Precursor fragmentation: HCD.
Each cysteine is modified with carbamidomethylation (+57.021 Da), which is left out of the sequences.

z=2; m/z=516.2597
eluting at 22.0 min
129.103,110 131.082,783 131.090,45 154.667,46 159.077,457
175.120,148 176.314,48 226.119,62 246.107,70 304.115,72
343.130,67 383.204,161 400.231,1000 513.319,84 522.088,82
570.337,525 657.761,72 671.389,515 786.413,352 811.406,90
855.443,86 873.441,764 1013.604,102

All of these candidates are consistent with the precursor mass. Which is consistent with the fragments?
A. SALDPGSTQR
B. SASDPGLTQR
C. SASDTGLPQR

SASDTGLPQR (C).

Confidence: very strong
Peak identities: 175.12 is y1, 400.23 is y3, 513.32 is y4, 570.34 is y5, 671.39 is y6, 786.41 is y7, 873.44 is y8, 159.08 is b2, 246.11 is b3, 383.20 is y3-NH3, 855.44 is y8-H2O, 343.13 is b4-H2O, 131.08 is a2, 226.12 is int PQ, 304.12 is int SDT